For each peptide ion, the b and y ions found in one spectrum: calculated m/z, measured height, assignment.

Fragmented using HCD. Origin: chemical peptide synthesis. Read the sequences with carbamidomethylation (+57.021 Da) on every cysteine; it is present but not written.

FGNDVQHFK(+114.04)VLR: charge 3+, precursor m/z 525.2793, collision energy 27
[175.1190, 3] [y1]
[205.0972, 13] [b2]
[288.2030, 2] [y2]
[319.1401, 2] [b3]
[387.2714, 4] [y3]
[388.7425, 2] [y5²⁺]
[434.1670, 3] [b4]
[457.2720, 8] [y6²⁺]
[521.3013, 6] [y7²⁺]
[570.8354, 15] [y8²⁺]
[628.3489, 21] [y9²⁺]
[685.3704, 49] [y10²⁺]
[713.8811, 100] [y11²⁺]
[776.4777, 9] [y5]
[798.3529, 1] [b7]
[913.5366, 6] [y6]
[1041.5952, 4] [y7]

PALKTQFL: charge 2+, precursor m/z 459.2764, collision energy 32
[132.1019, 49] [y1]
[169.0972, 100] [b2]
[256.1656, 3] [b5²⁺]
[279.1703, 60] [y2]
[282.1812, 33] [b3]
[320.1949, 5] [b6²⁺]
[393.7291, 14] [b7²⁺]
[407.2289, 6] [y3]
[410.2762, 21] [b4]
[508.2766, 11] [y4]
[511.3239, 11] [b5]
[636.3715, 38] [y5]
[639.3824, 27] [b6]
[749.4556, 56] [y6]
[786.4509, 16] [b7]
[820.4927, 57] [y7]

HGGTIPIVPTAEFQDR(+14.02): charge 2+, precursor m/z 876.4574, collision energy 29
[189.1346, 6] [y1]
[195.0876, 8] [b2]
[252.1091, 2] [b3]
[353.1568, 9] [b4]
[466.2408, 44] [b5]
[579.2885, 1] [y4]
[643.8406, 3] [y11²⁺]
[676.3777, 5] [b7]
[775.4461, 11] [b8]
[977.4687, 30] [y8]
[1076.5371, 9] [y9]
[1189.6212, 4] [y10]
[1286.6740, 100] [y11]
[1399.7579, 7] [y12]
[1500.8057, 1] [y13]
[1557.8271, 6] [y14]
[1563.7802, 1] [b15]
[1614.8486, 2] [y15]

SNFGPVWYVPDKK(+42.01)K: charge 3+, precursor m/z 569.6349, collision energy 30
[147.1128, 4] [y1]
[202.0822, 69] [b2]
[317.2183, 9] [y2]
[329.2001, 18] [y5²⁺]
[349.1506, 7] [b3]
[378.7343, 5] [y6²⁺]
[406.1721, 1] [b4]
[445.3133, 12] [y3]
[460.2660, 3] [y7²⁺]
[553.3057, 31] [y8²⁺]
[560.3402, 5] [y4]
[602.8398, 8] [y9²⁺]
[651.3663, 71] [y10²⁺]
[657.3930, 100] [y5]
[679.8770, 71] [y11²⁺]
[753.4112, 60] [y12²⁺]
[756.4614, 30] [y6]
[810.4327, 1] [y13²⁺]
[919.5247, 46] [y7]
[951.4359, 1] [b8]
[1105.6040, 41] [y8]
[1204.6725, 4] [y9]

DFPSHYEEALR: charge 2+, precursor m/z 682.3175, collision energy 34
[175.1190, 22] [y1]
[263.1026, 8] [b2]
[288.2030, 3] [y2]
[359.2401, 10] [y3]
[360.1554, 2] [b3]
[459.2274, 67] [y7²⁺]
[488.2827, 11] [y4]
[502.7434, 28] [y8²⁺]
[551.2698, 100] [y9²⁺]
[584.2463, 2] [b5]
[617.3253, 24] [y5]
[624.8040, 20] [y10²⁺]
[747.3097, 1] [b6]
[780.3887, 54] [y6]
[917.4476, 19] [y7]
[1004.4796, 25] [y8]
[1101.5323, 26] [y9]

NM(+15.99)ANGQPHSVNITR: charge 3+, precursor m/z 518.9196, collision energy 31
[175.1190, 23] [y1]
[262.0856, 55] [b2]
[276.1666, 13] [y2]
[333.1227, 7] [b3]
[389.2507, 3] [y3]
[413.7301, 15] [y7²⁺]
[462.2565, 89] [y8²⁺]
[503.2936, 17] [y4]
[526.2858, 3] [y9²⁺]
[554.7965, 31] [y10²⁺]
[602.3621, 17] [y5]
[611.8180, 77] [y11²⁺]
[640.2960, 4] [b12²⁺]
[647.3365, 98] [y12²⁺]
[689.3940, 65] [y6]
[720.8542, 6] [y13²⁺]
[826.4530, 16] [y7]
[923.5057, 100] [y8]
[1108.5858, 3] [y10]

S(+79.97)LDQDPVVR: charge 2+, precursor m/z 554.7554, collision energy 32
[175.1190, 16] [y1]
[235.6579, 3] [y4²⁺]
[274.1874, 6] [y2]
[281.0897, 3] [b2]
[357.2007, 2] [y6²⁺]
[373.2558, 2] [y3]
[396.1166, 1] [b3]
[470.3085, 100] [y4]
[585.3355, 25] [y5]
[713.3940, 50] [y6]
[828.4210, 33] [y7]
[941.5051, 3] [y8]